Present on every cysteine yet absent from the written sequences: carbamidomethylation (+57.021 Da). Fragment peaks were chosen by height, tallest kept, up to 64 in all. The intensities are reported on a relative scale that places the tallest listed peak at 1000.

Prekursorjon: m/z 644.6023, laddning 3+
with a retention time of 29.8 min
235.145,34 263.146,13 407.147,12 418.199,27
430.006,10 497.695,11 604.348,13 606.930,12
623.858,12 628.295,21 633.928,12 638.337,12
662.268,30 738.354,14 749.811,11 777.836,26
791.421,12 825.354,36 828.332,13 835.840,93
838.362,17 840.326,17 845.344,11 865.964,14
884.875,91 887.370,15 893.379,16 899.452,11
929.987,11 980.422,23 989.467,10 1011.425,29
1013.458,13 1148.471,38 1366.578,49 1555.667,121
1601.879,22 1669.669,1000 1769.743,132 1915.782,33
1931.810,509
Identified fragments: y4+ at 418.20 | y6+ +ED at 662.27 | y8+ +WY at 1011.43 | y9+ +H at 1148.47 | y11+ +AF at 1366.58 | y13++ +GM at 777.84 | y14+ +D at 1669.67 | y15++ +V at 884.88 | y8-NH3++ at 497.70 | a2+ at 235.15 | prec+ at 1931.81
Candidate sequences:
1) YVDGMAFHWYEDGGER (confident)
Mods: none
Formula: C87H114N22O27S
Theoretical neutral mass: 1930.7944 Da
Precursor error: -4.8 ppm
Share of listed intensity explained: 71%
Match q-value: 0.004
Residues the ladder does not order: G4-M5, A6-F7, W9-Y10, E11-D12, G13-R16

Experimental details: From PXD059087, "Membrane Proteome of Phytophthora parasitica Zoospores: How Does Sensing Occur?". Sample species: Phytophthora nicotianae. The sample: material: zoospore cell body membrane fraction; time: zoospore stage; medium: V8 liquid medium, then 2% water agar for 7 days, zoospores released in water; extract: membrane-enriched (Mem-PER), SDS-PAGE gel band in-gel tryptic digest. Digestion was done with trypsin. Which instrument? timsTOF Pro.